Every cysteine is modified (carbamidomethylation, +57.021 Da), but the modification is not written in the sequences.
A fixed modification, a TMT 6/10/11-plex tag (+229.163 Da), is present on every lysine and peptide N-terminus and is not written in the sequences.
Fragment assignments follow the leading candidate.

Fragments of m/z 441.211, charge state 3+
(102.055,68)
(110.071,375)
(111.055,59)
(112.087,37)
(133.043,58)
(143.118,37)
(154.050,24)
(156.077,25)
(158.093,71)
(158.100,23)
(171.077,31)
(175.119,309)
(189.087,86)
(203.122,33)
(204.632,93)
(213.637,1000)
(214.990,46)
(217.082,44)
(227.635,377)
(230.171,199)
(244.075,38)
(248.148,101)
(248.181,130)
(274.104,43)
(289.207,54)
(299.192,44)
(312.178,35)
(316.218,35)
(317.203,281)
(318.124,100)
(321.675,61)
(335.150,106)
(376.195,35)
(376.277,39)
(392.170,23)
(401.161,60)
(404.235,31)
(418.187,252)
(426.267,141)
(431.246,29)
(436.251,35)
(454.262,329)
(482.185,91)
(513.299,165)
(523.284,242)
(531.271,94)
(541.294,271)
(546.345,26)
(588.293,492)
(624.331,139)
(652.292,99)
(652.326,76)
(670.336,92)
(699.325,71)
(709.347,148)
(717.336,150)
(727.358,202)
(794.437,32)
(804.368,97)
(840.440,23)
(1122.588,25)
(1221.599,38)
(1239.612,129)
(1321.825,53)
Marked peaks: {"imm(E)": 102.06, "imm(H)": 110.07, "imm(R-NH3)": 112.09, "imm(C(cam))": 133.04, "y1-NH3": 158.09, "y1": 175.12, "internal SE-CO": 189.09, "internal SE": 217.08, "b2²⁺": 227.64, "intact tag": 230.17, "internal SEG": 274.10, "a1": 289.21, "b1": 317.20, "y2-NH3": 318.12, "y2": 335.15, "y3-CH4SO": 418.19, "a2": 426.27, "b2-H2O": 436.25, "b2": 454.26, "y3": 482.19, "a3": 513.30, "b3-H2O": 523.28, "y4-CH4SO": 531.27, "b3": 541.29, "y5-CH4SO": 588.29, "y5": 652.29, "b4-H2O": 652.33, "b4": 670.34, "b5-H2O": 709.35, "y6-CH4SO": 717.34, "b5": 727.36, "y7-CH4SO": 804.37, "b6": 840.44}
Proposed sequence: SHSEGLM[Oxidation]CR
Posterior probability: 0.99
Competing matches: none close
Formula: C49[13C]4H89N16[15N]O18S2; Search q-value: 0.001; Protein's organism: Homo sapiens

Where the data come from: The biological source of the sample is Homo sapiens. Experimental condition: material: esophageal biopsy; multiplexed: Barrett's esophagus, paired adjacent normal and non-Barrett's control biopsies. Protease for the digest: trypsin. The experiment used Q Exactive HF-X as its mass spectrometer. The peak lists were processed by MaxQuant, which moves fragments of known charge to their 1+ m/z.